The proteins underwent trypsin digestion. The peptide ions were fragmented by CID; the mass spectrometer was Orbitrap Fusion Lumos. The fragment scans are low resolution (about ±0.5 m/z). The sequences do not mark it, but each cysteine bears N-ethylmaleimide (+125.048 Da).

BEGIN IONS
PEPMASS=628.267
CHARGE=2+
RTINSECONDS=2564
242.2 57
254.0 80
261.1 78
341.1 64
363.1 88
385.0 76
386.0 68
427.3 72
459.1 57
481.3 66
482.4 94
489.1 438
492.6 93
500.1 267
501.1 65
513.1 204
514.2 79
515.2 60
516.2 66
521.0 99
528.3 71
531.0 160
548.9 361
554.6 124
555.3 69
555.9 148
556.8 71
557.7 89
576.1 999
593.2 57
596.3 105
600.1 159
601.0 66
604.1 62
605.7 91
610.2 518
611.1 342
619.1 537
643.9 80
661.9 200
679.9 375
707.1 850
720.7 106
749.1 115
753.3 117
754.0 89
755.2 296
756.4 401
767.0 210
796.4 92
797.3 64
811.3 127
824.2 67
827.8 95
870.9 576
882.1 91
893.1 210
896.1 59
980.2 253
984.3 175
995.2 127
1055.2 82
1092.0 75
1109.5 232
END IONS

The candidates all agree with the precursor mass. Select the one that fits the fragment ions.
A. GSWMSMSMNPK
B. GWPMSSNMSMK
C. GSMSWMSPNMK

The peptide is GSMSWMSPNMK (C). Matched b and y ion counts: 9 for A, 4 for B and 12 for C.

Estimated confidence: 0.99
Assignments:
576.1 → y5+
707.1 → y6+
619.1 → precursor-H2O++
489.1 → y4+
679.9 → b6+
548.9 → b5+
980.2 → y8+
767.0 → b7+
893.1 → y7+
661.9 → b6-H2O+
531.0 → b5-H2O+
555.9 → y9++
749.1 → b7-H2O+
363.1 → b4+